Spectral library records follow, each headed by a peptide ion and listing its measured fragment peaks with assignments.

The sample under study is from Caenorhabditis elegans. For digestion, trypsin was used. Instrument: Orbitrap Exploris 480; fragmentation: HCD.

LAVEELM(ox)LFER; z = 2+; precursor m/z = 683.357
120.080 55 imm. F
143.118 46 internal AV-CO
157.133 50 a2
167.081 17
171.112 27 internal AV
171.149 17
175.118 43 y1
185.127 100 b2
185.163 31
201.122 42 internal VE-CO
229.118 35 internal VE
244.167 24
328.185 25
358.161 23 internal VEE
375.132 25
442.267 24
451.225 18 y3
467.564 18
556.299 18
564.315 25 y4
632.331 23
632.836 25
674.340 20 parent-H2O 2+
675.347 28
711.339 45 y5
760.435 27 y6-CH4SO
787.432 26
788.433 35
824.427 37 y6
858.475 22
859.467 62
889.482 19
894.467 20
934.461 27
953.478 49 y7
1018.517 45 y8-CH4SO
1059.560 22
1082.517 60 y8
1117.580 25 y9-CH4SO
1181.580 37 y9
Estimated probability: 99%

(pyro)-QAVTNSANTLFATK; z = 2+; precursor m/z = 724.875
129.102 44 y1-H2O
130.087 25 y1-NH3
147.112 52 y1
173.127 27 internal VT-CO
183.148 33
201.123 35 internal VT
216.098 44 internal TN
248.159 46 y2
254.148 33 a3
256.525 19
282.144 45 b3
319.197 54 y3
365.182 48 b4-H2O
383.191 49 b4
466.264 75 y4
479.223 18 b5-H2O
521.500 19
551.293 18
560.286 20
584.270 23 b6
676.004 28
676.341 27
680.393 31 y6
718.351 20
770.376 25
794.443 62 y7
814.394 21
855.917 30
865.462 85 y8
869.434 39
914.455 19
914.948 27
952.512 100 y9
964.965 22
965.472 43 b10-H2O
982.548 31
1049.505 22
1066.552 54 y10
1150.567 22 y11-NH3
1167.618 19
Estimated probability: 99%

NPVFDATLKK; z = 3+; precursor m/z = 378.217
120.080 100 imm. F
129.102 74 y1-H2O
136.075 26
147.113 42 y1
164.487 17
169.133 46
179.292 18
277.119 17
279.673 17
280.690 44 y5 2+
311.177 24 b3
326.184 19
338.204 49 y6 2+
340.200 34 y9 3+
340.543 19
343.529 85
354.176 17
354.857 20
360.861 40
366.864 72
388.291 31 y3
400.604 17
411.735 19 y7 2+
466.265 57
489.336 32 y4
539.213 24
677.799 21
822.461 18 y7
848.198 18
848.428 20
Estimated probability: 99%

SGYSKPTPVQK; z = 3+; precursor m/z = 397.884
120.080 38
129.101 100 y1-H2O
130.086 13 y1-NH3
136.075 80 imm. Y
145.060 27 b2
147.112 21 y1
159.076 5
175.118 14
193.096 13
198.124 6 internal SK-H2O
201.122 5
216.133 31 internal SK
231.111 34
247.107 6
257.159 7 y2-H2O
258.144 11 y2-NH3
275.170 14 y2
303.175 8
310.174 5
335.197 7 y6 2+
345.189 8
390.185 5
392.517 11
395.229 5 internal PTPV
409.710 7 b8 2+
442.759 6 y8 2+
450.244 20
456.254 5
471.290 30 y4
476.226 7
524.293 8 y9 2+
529.294 6
549.285 10
552.798 15 y10 2+
593.288 8
616.315 9
651.379 7 y6-H2O
669.387 47 y6
680.320 9
884.507 6 y8
Estimated probability: 99%